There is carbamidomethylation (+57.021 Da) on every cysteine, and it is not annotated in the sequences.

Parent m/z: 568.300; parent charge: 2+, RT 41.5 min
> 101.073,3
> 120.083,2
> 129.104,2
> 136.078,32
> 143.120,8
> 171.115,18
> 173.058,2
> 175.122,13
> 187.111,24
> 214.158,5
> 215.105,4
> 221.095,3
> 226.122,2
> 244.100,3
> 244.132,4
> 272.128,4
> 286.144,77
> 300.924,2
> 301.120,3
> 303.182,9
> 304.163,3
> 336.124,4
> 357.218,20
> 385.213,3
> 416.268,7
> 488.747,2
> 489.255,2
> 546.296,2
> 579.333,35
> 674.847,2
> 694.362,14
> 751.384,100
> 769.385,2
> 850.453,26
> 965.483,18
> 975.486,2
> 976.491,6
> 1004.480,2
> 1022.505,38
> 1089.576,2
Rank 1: LGDVGDYIQR (0.99)
Chemical formula: C49H78N14O17
Theoretical neutral mass: 1134.5669 Da
Matched intensity: 90%
Bonds covered: 9 of 9
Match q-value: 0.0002
Taxon: Brochothrix thermosphacta
Precursor neutral mass: 1134.585 Da
Stretches of unproven order: none
Annotated peaks: {"101.073": "imm. Q", "136.078": "imm. Y", "143.120": "a2", "171.115": "b2", "173.058": "internal-GD", "175.122": "y1", "187.111": "internal-DV-CO", "215.105": "internal-DV", "272.128": "internal-GDV", "286.144": "b3", "303.182": "y2", "336.124": "internal-GDY", "357.218": "a4", "385.213": "b4", "416.268": "y3", "579.333": "y4", "694.362": "y5", "751.384": "y6", "850.453": "y7", "965.483": "y8", "1022.505": "y9"}

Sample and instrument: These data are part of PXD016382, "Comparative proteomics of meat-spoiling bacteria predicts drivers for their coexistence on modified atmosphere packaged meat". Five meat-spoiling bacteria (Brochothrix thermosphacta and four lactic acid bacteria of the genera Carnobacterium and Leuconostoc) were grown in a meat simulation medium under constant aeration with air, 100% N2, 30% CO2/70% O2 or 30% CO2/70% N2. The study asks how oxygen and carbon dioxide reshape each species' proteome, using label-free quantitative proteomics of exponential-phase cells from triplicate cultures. Sample details: material: bacterial cells; medium: meat simulation medium; time: exponential growth phase. Enzyme: trypsin. Instrument: Q Exactive HF-X (fragmentation by HCD).